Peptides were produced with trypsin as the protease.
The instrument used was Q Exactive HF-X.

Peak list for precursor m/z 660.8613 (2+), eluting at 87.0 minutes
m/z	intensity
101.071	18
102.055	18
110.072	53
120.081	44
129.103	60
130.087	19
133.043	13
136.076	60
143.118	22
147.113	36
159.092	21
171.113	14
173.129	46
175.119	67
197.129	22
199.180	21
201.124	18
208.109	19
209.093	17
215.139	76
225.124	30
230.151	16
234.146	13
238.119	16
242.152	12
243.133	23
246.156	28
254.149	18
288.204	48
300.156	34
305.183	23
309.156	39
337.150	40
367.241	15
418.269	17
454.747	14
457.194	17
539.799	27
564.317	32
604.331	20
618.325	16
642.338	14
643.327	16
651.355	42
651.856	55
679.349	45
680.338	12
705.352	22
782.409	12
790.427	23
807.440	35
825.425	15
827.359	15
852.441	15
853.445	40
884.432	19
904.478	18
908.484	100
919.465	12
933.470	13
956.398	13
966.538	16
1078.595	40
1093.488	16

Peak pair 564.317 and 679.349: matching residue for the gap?
For a gap of 115.032, the match is aspartate (D), with residue mass 115.027.

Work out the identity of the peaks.
| m/z | ion |
|---|---|
| 175.12 | y1 +R |
| 288.20 | y2 +I |
| 564.32 | y4 +FE |
| 679.35 | y5 +D |
| 807.44 | y6 +K |
| 908.48 | y7 +T |
| 454.75 | y7++ |
| 1078.60 | y9 +GI |
| 539.80 | y9++ |
| 243.13 | b2 +EL |
| 300.16 | b3 +G |
| 904.48 | b8 |
| 225.12 | b2-H2O |
| 102.06 | a1 |
| 215.14 | a2 |
| 651.86 | p-H2O++ |
| 120.08 | imm F |

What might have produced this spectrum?
- ELGITKDFEIR (confidence 99%)

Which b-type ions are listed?
b2, b3 and b8.

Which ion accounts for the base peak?
m/z 908.484 is assigned as y7, that is, the last 7 residues (TKDFEIR), charge 1+.